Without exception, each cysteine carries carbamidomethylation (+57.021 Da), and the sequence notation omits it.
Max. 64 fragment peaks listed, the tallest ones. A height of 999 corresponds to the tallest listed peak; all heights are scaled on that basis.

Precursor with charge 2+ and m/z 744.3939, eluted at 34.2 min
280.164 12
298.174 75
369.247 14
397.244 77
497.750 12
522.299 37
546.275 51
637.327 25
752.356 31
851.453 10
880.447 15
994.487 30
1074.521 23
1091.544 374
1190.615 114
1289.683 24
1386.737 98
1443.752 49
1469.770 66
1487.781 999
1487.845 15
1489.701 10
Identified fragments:
522.299 → y4
637.327 → y5
752.356 → y6
880.447 → y7
994.487 → y8
497.750 → y8^2+
1091.544 → y9
546.275 → y9^2+
1190.615 → y10
1289.683 → y11
1386.737 → y12
298.174 → b3
397.244 → b4
851.453 → b8
1074.521 → y9-17
280.164 → b3-18
369.247 → a4
1487.781 → prec
Proposed peptide: TPVVPNKDDYLAR
Confidence in the match: 99%
Elemental formula: C66H106N18O21
Theoretical neutral mass: 1486.7780 Da
Intensity explained: 94%
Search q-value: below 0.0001
Measured neutral mass: 1486.773 Da
Residues the ladder does not order: Y10-R13

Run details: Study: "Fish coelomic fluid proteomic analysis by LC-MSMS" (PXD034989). The proteins had been digested by trypsin. Tandem mass spectra were obtained on timsTOF Pro.